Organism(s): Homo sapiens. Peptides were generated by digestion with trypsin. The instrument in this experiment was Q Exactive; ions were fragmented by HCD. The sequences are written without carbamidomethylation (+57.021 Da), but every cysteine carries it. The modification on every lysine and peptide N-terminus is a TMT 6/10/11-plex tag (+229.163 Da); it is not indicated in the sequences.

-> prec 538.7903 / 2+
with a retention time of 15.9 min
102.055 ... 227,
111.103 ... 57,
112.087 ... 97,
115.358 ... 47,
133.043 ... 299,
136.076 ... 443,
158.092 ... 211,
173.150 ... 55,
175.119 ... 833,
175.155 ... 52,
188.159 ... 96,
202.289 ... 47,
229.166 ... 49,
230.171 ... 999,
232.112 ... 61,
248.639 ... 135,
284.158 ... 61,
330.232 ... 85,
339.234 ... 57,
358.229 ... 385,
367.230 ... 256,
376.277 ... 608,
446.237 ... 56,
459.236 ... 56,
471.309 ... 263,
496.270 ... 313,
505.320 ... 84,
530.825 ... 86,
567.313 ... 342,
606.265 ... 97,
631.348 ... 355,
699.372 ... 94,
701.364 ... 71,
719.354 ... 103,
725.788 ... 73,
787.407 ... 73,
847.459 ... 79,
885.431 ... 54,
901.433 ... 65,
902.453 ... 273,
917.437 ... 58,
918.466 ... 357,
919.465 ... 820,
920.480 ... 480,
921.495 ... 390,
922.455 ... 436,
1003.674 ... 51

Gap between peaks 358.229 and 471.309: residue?
The gap equals 113.080 and corresponds to leucine or isoleucine (L/I), which has a residue mass of 113.084.

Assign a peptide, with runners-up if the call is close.
QICVGDR
Certainty: strong

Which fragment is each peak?
  175.119 y1
  446.237 y4
  606.265 y5
  719.354 y6
  358.229 b1
  471.309 b2
  631.348 b3
  902.453 b6
  158.092 y1-17
  885.431 b6-17
  330.232 a1
  112.087 imm. R-17
  133.043 imm. C(cam)
  230.171 intact tag

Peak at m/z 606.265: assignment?
The ion at m/z 606.265 is y5, corresponding to the last 5 residues (CVGDR), charge 1+.